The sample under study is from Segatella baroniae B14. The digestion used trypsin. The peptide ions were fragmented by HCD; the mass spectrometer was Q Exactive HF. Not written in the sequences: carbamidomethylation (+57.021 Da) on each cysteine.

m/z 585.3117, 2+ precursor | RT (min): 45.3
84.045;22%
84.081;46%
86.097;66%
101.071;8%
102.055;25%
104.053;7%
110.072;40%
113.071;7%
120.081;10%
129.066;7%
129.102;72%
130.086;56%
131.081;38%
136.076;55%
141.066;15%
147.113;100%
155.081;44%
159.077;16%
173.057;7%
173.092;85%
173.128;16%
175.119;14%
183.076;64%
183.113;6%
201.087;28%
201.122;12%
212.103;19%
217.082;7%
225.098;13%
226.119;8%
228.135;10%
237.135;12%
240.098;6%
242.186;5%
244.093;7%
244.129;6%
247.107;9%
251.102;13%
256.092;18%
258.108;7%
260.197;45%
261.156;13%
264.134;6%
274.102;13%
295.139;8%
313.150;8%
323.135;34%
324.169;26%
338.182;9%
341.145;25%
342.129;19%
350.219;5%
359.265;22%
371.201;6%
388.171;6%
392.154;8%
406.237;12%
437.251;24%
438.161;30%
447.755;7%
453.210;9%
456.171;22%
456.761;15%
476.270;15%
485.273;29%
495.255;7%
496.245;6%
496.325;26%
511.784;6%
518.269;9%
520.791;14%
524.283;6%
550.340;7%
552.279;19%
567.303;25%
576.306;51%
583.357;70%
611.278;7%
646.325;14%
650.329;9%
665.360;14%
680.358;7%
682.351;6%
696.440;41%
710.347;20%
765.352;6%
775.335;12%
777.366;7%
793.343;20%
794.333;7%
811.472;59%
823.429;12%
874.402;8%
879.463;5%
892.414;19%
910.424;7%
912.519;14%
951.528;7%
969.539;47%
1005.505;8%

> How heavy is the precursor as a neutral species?
Computed: 1168.609 Da. Method: (m/z − 1.00728) × 2.

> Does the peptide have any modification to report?
Modifications to report: none.

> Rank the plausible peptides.
EAGTDLSHVIK (near certain)

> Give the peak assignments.
immonium E-18 = 84.045 | immonium K-17 = 84.081 | immonium L/I = 86.097 | int. AG-28 = 101.071 | a1 = 102.055 | immonium H = 110.072 | int. AG = 129.066 | y1-18 = 129.102 | y1-17 = 130.086 | int. GT-28 = 131.081 | int. GT-18 = 141.066 | y1 = 147.113 | int. GT = 159.077 | a2 = 173.092 | int. LS-28 = 173.128 | b2-18 = 183.076 | int. LS-18 = 183.113 | b2 = 201.087 | int. LS = 201.122 | int. TD = 217.082 | int. SH = 225.098 | int. HV = 237.135 | b3-18 = 240.098 | y2-18 = 242.186 | int. GTD-18 = 256.092 | b3 = 258.108 | y2 = 260.197 | int. GTD = 274.102 | int. SHV = 324.169 | int. LSH = 338.182 | b4-18 = 341.145 | int. HVI = 350.219 | y3 = 359.265 | y7(2+) = 406.237 | int. LSHV = 437.251 | y8-18(2+) = 447.755 | int. DLSH = 453.210 | b5-18 = 456.171 | y8(2+) = 456.761 | y9-18(2+) = 476.270 | y9(2+) = 485.273 | y4 = 496.325 | y10-18(2+) = 511.784 | y10(2+) = 520.791 | prec-18(2+) = 576.306 | y5 = 583.357 | y6 = 696.440 | b8-18 = 793.343 | y7 = 811.472 | b9-18 = 892.414 | b9 = 910.424 | y8 = 912.519 | y9-18 = 951.528 | y9 = 969.539 | b10-18 = 1005.505

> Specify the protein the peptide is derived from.
Putative endoribonuclease L-PSP (PBR_2796, D8DZH2), residues 63 to 73.